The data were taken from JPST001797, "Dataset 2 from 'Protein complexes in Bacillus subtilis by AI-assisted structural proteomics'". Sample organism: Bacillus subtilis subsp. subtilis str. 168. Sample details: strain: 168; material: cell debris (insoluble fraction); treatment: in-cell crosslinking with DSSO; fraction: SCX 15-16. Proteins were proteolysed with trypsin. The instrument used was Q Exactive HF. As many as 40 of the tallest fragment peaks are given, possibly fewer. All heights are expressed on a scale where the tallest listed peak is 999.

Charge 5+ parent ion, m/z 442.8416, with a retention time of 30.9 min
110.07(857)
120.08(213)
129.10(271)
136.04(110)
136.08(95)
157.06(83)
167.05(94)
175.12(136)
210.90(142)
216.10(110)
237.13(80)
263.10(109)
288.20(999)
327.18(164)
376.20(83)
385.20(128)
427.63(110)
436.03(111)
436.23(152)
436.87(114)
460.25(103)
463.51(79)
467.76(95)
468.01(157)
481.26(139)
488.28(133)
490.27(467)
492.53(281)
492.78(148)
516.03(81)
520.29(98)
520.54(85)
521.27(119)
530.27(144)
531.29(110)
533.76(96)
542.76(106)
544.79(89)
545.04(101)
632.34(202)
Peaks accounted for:
288.20 y2
110.07 immonium H
490.27 y9^2+
632.34 y6
327.18 y9^3+
481.26 b13^3+
175.12 y1
385.20 y7^2+
216.10 a2
531.29 y5
460.25 y4
520.29 int PLHTA
376.20 y7-18^2+
237.13 int VH
Proposed peptide: NEVHNAVRPTLPLHTAGDIR - 0.90
Formula: C95H156N32O29
Error: +0.0 ppm
Matched intensity: 53%
Protein: DNA methyltransferase A (dnmA, O31504)
Protein positions: 417-436
Taxon: Bacillus subtilis
Observed mass: 2209.172 Da